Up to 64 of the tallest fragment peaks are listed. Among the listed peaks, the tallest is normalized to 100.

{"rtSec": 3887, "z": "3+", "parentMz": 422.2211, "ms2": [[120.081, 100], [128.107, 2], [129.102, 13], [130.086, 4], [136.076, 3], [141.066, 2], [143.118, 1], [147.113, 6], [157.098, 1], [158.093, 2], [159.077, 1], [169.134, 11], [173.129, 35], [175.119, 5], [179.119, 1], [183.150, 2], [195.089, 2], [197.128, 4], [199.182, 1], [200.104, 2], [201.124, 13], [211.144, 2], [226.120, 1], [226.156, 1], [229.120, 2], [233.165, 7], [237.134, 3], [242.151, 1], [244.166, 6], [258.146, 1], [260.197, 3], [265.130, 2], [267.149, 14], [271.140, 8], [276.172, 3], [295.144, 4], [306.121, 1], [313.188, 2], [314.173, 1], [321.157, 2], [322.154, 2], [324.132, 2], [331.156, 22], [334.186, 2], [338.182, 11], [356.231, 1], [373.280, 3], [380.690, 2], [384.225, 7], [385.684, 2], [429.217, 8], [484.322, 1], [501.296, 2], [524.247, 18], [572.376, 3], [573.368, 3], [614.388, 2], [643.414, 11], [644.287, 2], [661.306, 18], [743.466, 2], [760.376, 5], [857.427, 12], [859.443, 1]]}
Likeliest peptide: FFIPVHGEYR - secure, 99%
Modifications: none
Chemical formula: C62H85N15O14
Calculated monoisotopic mass: 1263.6400 Da
Mass error: +1.1 ppm
Backbone bonds with an ion: 7 of 9
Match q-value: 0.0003
Precursor neutral mass: 1263.641 Da
Order not shown by the fragments: G7-E8
Labelled peaks: 120.081 = imm. F | 136.076 = imm. Y | 158.093 = y1-NH3 | 169.134 = internal PV-CO | 175.119 = y1 | 183.150 = internal IP-CO | 195.089 = internal HG | 197.128 = internal PV | 211.144 = internal IP | 237.134 = internal VH | 267.149 = a2 | 295.144 = b2 | 306.121 = internal HGE-H2O | 321.157 = y2-NH3 | 322.154 = y5-H2O²⁺ | 324.132 = internal HGE | 331.156 = y5²⁺ | 334.186 = internal PVH | 338.182 = y2 | 380.690 = y6²⁺ | 429.217 = y7²⁺ | 524.247 = y4 | 661.306 = y5 | 760.376 = y6 | 857.427 = y7

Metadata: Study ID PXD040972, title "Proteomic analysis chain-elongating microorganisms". Proteins were subjected to digestion with trypsin. Instrument: Q Exactive (fragmentation by HCD).